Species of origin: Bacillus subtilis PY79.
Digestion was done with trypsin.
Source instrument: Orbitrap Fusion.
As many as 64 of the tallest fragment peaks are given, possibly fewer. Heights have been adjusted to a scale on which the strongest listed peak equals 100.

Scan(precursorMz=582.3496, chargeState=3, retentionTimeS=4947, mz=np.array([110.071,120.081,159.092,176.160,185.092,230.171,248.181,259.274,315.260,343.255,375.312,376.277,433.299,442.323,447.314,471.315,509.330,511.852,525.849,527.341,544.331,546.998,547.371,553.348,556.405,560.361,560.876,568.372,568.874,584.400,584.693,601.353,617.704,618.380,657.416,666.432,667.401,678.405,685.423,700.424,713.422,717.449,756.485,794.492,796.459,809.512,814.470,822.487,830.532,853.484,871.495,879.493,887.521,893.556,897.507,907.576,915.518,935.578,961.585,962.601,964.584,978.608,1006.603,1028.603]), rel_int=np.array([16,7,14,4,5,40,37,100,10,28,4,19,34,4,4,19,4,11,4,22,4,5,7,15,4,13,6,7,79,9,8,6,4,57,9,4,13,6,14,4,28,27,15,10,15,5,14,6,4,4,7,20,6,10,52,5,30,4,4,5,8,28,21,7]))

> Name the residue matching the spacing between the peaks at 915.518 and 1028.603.
The match is leucine or isoleucine (L/I): gap 113.085, residue mass 113.084.

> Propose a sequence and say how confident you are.
[TMT6plex]-LPSWTTIVGQGK[TMT6plex] [0.99]

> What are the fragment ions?
159.092 imm W; 230.171 tag ion; 315.260 a1; 343.255 b1; 376.277 y1; 433.299 y2; 509.330 b3-18; 527.341 b3; 544.331 y3-17; 601.353 y4-17; 618.380 y4; 685.423 a4; 700.424 y5-17; 713.422 b4; 717.449 y5; 796.459 b5-18; 814.470 b5; 830.532 y6; 887.521 a6; 897.507 b6-18; 915.518 b6; 1028.603 b7

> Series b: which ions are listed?
b1, b3, b4, b5, b6 and b7.

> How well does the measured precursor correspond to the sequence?
By calculation the m/z is 582.3502, which means an error of -1.1 ppm.

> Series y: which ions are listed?
y1, y2, y4, y5 and y6.

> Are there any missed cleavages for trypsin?
Missed cleavages: none.